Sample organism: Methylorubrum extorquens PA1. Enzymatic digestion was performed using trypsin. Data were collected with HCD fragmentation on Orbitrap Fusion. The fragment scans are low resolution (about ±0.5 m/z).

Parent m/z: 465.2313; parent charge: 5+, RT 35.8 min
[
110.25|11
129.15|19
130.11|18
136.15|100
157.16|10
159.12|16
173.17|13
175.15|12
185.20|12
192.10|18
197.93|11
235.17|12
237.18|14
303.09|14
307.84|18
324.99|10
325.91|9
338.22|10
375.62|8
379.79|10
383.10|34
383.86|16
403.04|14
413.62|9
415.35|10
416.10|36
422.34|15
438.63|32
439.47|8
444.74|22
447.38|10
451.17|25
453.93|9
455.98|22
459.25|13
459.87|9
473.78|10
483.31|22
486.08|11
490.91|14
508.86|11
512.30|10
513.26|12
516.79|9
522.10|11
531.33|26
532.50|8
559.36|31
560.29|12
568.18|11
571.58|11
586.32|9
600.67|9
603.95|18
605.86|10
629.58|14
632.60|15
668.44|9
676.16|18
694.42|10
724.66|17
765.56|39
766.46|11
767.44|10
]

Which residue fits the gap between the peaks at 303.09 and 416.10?
The peaks are 113.01 apart, matching leucine or isoleucine (L/I) with residue mass 113.08.

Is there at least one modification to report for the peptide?
No.

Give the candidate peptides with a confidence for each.
  YTVHWTSPSGPSKEPHDLGAR (very high)

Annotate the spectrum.
  136.15 immonium Y
  159.12 immonium W
  175.15 y1
  237.18 a2
  303.09 y3
  383.10 y7 2+
  416.10 y4
  438.63 b7 2+
  531.33 y5
  532.50 y5 isotope
  603.95 y11 2+
  632.60 y12 2+
  668.44 y6
  676.16 y13 2+
  724.66 y14 2+
  765.56 y7
  766.46 y7 isotope

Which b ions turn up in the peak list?
b7.

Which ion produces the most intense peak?
The peak at m/z 136.15 belongs to immonium Y, i.e. the immonium ion of tyrosine.